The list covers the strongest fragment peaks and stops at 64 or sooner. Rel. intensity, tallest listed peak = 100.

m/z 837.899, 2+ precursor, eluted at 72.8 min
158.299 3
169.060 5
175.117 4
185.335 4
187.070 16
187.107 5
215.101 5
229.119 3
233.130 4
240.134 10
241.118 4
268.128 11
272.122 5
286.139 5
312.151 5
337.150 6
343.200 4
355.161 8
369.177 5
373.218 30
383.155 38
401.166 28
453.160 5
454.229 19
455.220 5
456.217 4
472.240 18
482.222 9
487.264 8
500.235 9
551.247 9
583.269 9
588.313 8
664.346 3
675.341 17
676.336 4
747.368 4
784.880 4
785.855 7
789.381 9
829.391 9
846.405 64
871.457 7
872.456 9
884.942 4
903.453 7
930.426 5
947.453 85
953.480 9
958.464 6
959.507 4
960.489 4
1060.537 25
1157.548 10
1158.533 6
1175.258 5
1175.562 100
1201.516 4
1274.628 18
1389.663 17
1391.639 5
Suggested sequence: EGVDVS(fo)ITGNSTNPTR (0.90)
Modified residues: formylation on S6
Formula: C67H111N21O29
Monoisotopic mass: 1673.7857 Da
Share of listed intensity explained: 75%
Backbone bonds with an ion: 13 of 15
Annotation: y1 at 175.117, y3 at 373.218, y4 at 487.264, y5 at 588.313, y6 at 675.341, y7 at 789.381, y8 at 846.405, y9 at 947.453, y10 at 1060.537, y11 at 1175.562, y12 at 1274.628, y13 at 1389.663, b2 at 187.070, b3 at 286.139, b4 at 401.166, b5 at 500.235, b8 at 829.391, y9-NH3 at 930.426, y11-H2O at 1157.548, y11-NH3 at 1158.533, b2-H2O at 169.060, b3-H2O at 268.128, b4-H2O at 383.155, b5-H2O at 482.222, a5 at 472.240, internal VD-CO at 187.107, internal VD at 215.101, internal S(fo)I at 229.119, internal GVD at 272.122

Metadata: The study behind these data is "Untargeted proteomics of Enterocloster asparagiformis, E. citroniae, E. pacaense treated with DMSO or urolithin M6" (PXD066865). Experimental condition: material: cell lysate; treatment: vehicle (DMSO); time: 4 h. Proteolysis was carried out with trypsin. The spectra were recorded on Orbitrap Fusion.